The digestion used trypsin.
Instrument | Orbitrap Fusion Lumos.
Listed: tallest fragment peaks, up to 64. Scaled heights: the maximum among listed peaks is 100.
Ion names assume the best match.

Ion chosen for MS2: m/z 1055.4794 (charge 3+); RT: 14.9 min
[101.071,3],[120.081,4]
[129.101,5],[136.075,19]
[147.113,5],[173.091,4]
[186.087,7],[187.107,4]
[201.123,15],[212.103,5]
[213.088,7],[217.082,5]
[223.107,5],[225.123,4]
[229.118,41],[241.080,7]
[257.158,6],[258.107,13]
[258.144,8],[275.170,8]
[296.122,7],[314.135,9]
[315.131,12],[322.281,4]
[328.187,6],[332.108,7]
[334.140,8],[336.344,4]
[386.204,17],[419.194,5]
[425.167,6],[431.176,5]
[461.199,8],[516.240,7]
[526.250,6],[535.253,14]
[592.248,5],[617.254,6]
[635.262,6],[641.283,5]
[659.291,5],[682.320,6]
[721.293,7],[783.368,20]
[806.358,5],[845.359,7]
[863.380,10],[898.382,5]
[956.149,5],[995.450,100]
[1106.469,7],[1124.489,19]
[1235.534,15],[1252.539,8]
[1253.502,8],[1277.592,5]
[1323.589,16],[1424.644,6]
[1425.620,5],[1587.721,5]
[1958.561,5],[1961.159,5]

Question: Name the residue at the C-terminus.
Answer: Lysine, written K.

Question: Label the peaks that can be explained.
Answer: {"147.113": "y1 +K", "275.170": "y2 +Q", "535.253": "y4 +ME", "682.320": "y5 +F", "783.368": "y6 +T", "898.382": "y7 +D", "995.450": "y8 +P", "1124.489": "y9 +E", "1252.539": "y10 +Q", "1323.589": "y11 +A", "1424.644": "y12 +T", "1587.721": "y13 +Y", "229.118": "b2 +VE", "328.187": "b3 +V", "659.291": "b6 +SED", "806.358": "b7 +F", "863.380": "b8 +G", "129.101": "y1-H2O", "258.144": "y2-NH3", "386.204": "y3-H2O", "1106.469": "y9-H2O", "1235.534": "y10-NH3", "526.250": "b5-H2O", "641.283": "b6-H2O", "845.359": "b8-H2O", "201.123": "a2", "173.091": "internal TA", "186.087": "internal GQ", "187.107": "internal VS", "213.088": "internal PD", "217.082": "internal SE", "258.107": "internal QE", "296.122": "internal PDT-H2O", "314.135": "internal PDT", "315.131": "internal GQE", "332.108": "internal SED", "419.194": "internal DFGV", "431.176": "internal VSED", "461.199": "internal PDTF", "101.071": "imm. Q", "120.081": "imm. F", "136.075": "imm. Y"}

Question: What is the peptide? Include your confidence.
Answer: VEVSEDFGVGQEITSYTAQEPDTFMEQK
Probability correct: 99%

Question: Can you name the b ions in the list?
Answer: b2, b3, b6, b7 and b8.

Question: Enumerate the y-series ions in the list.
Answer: y1, y2, y4, y5, y6, y7, y8, y9, y10, y11, y12 and y13.

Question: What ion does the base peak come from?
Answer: For m/z 995.450, the assignment is y8: the last 8 residues (PDTFMEQK), charge 1+.

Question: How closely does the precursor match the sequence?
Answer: Calc. m/z 1055.4799, error -0.5 ppm.